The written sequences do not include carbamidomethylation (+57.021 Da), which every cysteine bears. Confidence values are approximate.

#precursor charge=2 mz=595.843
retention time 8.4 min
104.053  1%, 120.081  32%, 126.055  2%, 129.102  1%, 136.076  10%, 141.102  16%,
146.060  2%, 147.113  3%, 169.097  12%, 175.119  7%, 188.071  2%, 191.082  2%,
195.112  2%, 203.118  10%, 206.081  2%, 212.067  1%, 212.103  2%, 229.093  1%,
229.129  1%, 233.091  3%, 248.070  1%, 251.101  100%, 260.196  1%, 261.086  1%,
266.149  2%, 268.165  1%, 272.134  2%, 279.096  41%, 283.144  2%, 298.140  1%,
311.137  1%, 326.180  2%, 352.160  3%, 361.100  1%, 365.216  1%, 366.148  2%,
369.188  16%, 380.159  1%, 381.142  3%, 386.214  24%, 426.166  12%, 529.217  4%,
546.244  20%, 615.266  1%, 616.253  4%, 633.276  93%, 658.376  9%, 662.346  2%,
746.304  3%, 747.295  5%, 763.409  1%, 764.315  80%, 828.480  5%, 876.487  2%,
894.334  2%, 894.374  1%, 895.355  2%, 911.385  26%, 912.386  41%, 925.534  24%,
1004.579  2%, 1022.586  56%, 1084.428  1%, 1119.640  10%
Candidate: APPPGLPAETIK
ID confidence: 99%
Also possible: nothing close
Mods: none | Chemical formula: C55H91N13O16 | Monoisotopic mass: 1189.6707 Da | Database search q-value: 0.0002 | Observed mass: 1189.671 Da
Ion assignments:
y1: 147.11
y2: 260.20
y6: 658.38
y8: 828.48
y9: 925.53
y10: 1022.59
y11: 1119.64
b2: 169.10
b3: 266.15
y1-18: 129.10
y10-18: 1004.58
a2: 141.10

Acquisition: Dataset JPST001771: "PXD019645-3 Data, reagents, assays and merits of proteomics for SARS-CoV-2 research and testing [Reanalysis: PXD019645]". Sample details: material: cells. Digestion protease: trypsin. Spectrometer: Orbitrap Fusion Lumos.